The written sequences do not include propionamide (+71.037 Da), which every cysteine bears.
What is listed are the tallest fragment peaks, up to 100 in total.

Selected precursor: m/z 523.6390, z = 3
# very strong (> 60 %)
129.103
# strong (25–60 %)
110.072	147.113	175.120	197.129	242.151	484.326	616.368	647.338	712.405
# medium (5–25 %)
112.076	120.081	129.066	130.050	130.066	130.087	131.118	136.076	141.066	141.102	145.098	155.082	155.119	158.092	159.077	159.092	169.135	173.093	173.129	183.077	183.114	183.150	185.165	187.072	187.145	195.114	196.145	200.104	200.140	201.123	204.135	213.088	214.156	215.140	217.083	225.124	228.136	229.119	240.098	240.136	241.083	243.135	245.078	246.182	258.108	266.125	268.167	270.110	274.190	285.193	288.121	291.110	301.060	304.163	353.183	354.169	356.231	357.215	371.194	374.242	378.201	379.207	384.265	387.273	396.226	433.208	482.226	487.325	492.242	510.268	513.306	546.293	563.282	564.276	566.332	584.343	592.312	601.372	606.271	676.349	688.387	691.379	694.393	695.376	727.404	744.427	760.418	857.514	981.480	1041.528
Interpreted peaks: y1 +K at 147.11 | y2 +V at 246.18 | y3 +Q at 374.24 | y4 +L at 487.33 | y5 +E at 616.37 | y6 +Q at 744.43 | y7 +L at 857.51 | b2 +KK[Formyl] at 285.19 | b3 +V at 384.27 | b4 +E at 513.31 | b5 +A at 584.34 | b6 +Q at 712.41 | y1-H2O at 129.10 | y1-NH3 at 130.09 | y3-H2O at 356.23 | y3-NH3 at 357.22 | y6-NH3 at 727.40 | b2-NH3 at 268.17 | b5-H2O at 566.33 | b6-H2O at 694.39 | b6-NH3 at 695.38 | int. LQE-H2O at 353.18 | int. LQE at 371.19
Best hit: KK[Formyl]VEAQLQELQVK - 55% / K[Formyl]KVEAQLQELQVK - 25% / [Formyl]-KKVEAQLQELQVK - 10%
Organism: Homo sapiens
Observed mass: 1567.895 Da

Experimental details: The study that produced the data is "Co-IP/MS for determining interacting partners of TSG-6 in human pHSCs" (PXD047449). The origin of the sample is Homo sapiens. Conditions of this sample: material: primary hepatic stellate cells; treatment: recombinant His-tagged TSG-6; time: 2 h; extract: anti-His tag co-immunoprecipitation. The protein sample was treated with trypsin for digestion. Instrument: Orbitrap Fusion (fragmentation by HCD).